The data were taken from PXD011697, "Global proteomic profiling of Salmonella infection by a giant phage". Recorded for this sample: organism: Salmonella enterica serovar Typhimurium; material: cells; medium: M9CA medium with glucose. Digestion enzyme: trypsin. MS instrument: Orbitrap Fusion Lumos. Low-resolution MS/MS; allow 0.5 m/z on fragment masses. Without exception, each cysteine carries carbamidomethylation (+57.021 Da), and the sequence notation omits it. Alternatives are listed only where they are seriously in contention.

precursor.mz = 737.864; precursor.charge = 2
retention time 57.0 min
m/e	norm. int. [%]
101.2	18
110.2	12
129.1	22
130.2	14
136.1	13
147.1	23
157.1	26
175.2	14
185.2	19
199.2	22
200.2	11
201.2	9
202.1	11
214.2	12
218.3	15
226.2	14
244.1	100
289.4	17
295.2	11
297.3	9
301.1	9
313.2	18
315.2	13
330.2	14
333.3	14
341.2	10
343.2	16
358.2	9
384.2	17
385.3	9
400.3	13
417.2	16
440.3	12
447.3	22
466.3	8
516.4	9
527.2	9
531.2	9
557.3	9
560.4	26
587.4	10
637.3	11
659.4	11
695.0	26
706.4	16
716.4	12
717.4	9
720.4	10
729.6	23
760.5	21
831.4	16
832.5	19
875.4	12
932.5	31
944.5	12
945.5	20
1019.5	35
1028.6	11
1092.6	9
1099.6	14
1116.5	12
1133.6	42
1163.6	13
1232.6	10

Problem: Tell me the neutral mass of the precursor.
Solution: M = (m/z − 1.00728) × 2 = 1473.713 Da.

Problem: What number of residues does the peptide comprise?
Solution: 14 residues.

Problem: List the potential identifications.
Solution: {"SPQAM(+15.99)IDEAVQAAK": "99%"}

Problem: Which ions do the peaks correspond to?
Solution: a2 (157.1), y1 (147.1), y1-H2O (129.1), b2 (185.2), b3 (313.2), y3 (289.4), b4 (384.2), y8 (831.4), y4 (417.2), y2 (218.3), y4-NH3 (400.3), y9 (944.5), y7 (716.4), b3-H2O (295.2), y6 (587.4), y5 (516.4), b5 (531.2)

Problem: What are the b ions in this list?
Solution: b2, b3, b4 and b5.

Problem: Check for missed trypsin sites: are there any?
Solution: The peptide contains none.

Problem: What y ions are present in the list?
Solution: y1, y2, y3, y4, y5, y6, y7, y8 and y9.